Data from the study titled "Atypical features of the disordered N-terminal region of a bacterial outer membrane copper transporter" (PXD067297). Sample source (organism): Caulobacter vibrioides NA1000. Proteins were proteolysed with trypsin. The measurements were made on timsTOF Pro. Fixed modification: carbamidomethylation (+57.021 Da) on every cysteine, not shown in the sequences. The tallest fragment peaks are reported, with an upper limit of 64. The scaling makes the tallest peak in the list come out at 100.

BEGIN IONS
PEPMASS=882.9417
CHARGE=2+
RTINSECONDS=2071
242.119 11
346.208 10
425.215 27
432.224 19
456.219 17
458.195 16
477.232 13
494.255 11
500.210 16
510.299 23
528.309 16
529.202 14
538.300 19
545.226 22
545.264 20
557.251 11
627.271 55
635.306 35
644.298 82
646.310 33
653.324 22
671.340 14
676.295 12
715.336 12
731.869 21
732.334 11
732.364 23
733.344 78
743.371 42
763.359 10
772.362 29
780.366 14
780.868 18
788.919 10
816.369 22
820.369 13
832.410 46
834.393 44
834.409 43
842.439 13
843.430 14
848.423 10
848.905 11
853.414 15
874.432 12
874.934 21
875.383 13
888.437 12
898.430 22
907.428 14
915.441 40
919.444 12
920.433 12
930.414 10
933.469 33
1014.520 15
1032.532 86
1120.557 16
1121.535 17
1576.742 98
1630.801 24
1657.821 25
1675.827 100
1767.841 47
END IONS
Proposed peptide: LANGSIDYVVSTNQNVA [very high]
Modifications: none | Chemical formula: C75H121N21O28 | Calculated mass: 1763.8690 Da | Error: -0.1 ppm | Matched intensity: 48% | Bond coverage: 8 of 16 | Protein match: TonB-dependent receptor (CCNA_02910, A0A0H3CBS1) | Cleavage: one end was not made by the enzyme | Order not fixed by the main ion series: L1-D7, N13-N15
Peak identities:
| m/z | ion |
|---|---|
| 545.26 | y5 |
| 646.31 | y6 |
| 733.34 | y7 |
| 832.41 | y8 |
| 671.34 | b7 |
| 834.39 | b8 |
| 933.47 | b9 |
| 1032.53 | b10 |
| 1576.74 | b15 |
| 1675.83 | b16 |
| 715.34 | y7-H2O |
| 425.22 | b5-H2O |
| 538.30 | b6-H2O |
| 653.32 | b7-H2O |
| 915.44 | b9-H2O |
| 1014.52 | b10-H2O |
| 1657.82 | b16-H2O |
| 874.43 | parent-NH3++ |
| 456.22 | int. NQNV |
| 458.20 | int. TNQN |
| 477.23 | int. DYVV |
| 874.93 | parent-NH3++ 13C |